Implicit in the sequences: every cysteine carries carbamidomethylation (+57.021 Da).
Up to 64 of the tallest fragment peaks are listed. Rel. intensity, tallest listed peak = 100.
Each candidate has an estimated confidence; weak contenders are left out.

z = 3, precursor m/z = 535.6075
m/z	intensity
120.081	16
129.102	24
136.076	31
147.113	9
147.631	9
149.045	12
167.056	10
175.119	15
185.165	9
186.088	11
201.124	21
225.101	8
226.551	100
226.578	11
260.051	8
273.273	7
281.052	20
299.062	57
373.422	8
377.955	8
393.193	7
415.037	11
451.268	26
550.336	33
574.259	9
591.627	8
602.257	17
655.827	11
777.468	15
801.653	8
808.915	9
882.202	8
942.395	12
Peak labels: 136.076 is Y immonium; 175.119 is y_1; 451.268 is y_3; 550.336 is y_4; 602.257 is b_5; 777.468 is y_7; 942.395 is b_9
Putative peptide: ATEHYPEGGIVYLR
ID confidence: 90%
Lower-ranked matches: -
Modified residues: none | Molecular formula: C73H109N19O22 | Precursor mass error: +0.8 ppm | Explained intensity: 26% | Backbone bonds with an ion: 6 of 13 | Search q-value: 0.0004

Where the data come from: The sample is from Fomitopsis pinicola. Proteolytic enzyme: trypsin. Analysis was carried out on Orbitrap Exploris 480.